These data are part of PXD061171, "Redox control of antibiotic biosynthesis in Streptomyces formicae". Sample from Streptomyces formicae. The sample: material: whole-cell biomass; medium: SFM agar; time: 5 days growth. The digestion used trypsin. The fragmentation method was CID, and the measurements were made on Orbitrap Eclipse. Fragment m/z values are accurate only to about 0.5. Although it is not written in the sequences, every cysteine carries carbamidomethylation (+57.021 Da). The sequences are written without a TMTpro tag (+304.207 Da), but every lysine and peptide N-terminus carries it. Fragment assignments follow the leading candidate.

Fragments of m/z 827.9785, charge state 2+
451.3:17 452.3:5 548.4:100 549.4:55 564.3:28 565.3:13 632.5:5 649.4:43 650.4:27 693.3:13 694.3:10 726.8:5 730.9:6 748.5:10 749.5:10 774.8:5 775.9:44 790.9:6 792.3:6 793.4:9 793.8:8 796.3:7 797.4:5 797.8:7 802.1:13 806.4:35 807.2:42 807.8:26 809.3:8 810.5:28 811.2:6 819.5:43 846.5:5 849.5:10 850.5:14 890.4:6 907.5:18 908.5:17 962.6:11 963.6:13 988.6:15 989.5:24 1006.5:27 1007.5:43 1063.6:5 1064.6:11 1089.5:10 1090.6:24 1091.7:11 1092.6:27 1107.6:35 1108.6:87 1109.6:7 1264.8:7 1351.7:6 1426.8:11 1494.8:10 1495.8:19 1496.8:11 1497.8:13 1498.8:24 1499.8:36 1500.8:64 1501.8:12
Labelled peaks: 548.4 (y2); 649.4 (y3); 1107.6 (b8); 806.4 (b5); 564.3 (b3); 1006.5 (b7); 907.5 (b6); 451.3 (y1); 988.6 (b7-H2O); 693.3 (b4); 565.3 (b3+i); 1091.7 (y7); 962.6 (y6); 1089.5 (b8-H2O); 849.5 (y5); 748.5 (y4); 890.4 (b6-NH3); 452.3 (y1+i)
Proposed peptide: SGDELTVTPK
How sure: firm
Formula: C60[13C]14H125N13[15N]4O24
Calculated monoisotopic mass: 1653.9434 Da
Share of listed intensity explained: 32%
Bond coverage: 7 of 9
Taxon: Streptomyces formicae
Precursor neutral mass: 1653.942 Da
Residues whose order the peaks leave open: S1-D3